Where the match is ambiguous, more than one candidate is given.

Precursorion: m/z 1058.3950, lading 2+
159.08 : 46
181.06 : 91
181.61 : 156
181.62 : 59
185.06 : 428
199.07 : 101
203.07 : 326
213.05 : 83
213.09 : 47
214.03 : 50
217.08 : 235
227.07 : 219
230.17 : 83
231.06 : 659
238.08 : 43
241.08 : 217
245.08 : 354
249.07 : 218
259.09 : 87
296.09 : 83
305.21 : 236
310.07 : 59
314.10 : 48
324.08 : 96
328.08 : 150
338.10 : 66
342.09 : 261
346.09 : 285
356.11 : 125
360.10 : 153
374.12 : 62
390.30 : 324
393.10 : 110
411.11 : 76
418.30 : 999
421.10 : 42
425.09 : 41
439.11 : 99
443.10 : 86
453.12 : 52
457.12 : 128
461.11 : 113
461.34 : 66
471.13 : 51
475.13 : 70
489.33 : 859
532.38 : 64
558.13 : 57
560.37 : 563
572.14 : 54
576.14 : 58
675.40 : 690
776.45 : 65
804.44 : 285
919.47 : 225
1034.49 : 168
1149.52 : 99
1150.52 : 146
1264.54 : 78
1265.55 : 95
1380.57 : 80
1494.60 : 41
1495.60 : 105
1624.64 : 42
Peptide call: [+304.2071]-LAADEDDDDDDEEDDD, confident, 99%
Elemental formula: C75[13C]7H119N17[15N]2O46 | Precursor mass error: +1.1 ppm | Bonds covered: 11 of 15 | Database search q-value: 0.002 | Observed mass: 2114.775 Da | Stretches of unproven order: E12-D14
Peak labels:
  418.30 b1
  489.33 b2
  675.40 b4
  231.06 y2-H2O
  560.37 b3
  245.08 internal-DE
  390.30 a1
  346.09 y3-H2O
  804.44 b5
  342.09 internal-DED-H2O
  305.21 whole tag
  217.08 internal-DE-CO
  919.47 b6
  227.07 internal-DE-H2O
  249.07 y2
  241.08 internal-EE-H2O
  1034.49 b7
  360.10 internal-DED
  356.11 internal-DEE-H2O
  461.11 internal-DDDD
  1149.52 b8
  1265.55 b9 iso1
  259.09 internal-EE
  1264.54 b9
  475.13 y4-H2O
  461.34 a2
  776.45 a5
  532.38 a3
  374.12 internal-DEE
  1494.60 b11

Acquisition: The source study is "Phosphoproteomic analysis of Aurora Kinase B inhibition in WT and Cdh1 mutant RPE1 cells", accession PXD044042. Species: Homo sapiens. The sample: strain: RPE1; material: cells; tmt mix: wild type and Cdh1 mutant, barasertib and untreated. Proteolytic enzyme: trypsin. Which instrument and fragmentation? Orbitrap Eclipse and HCD.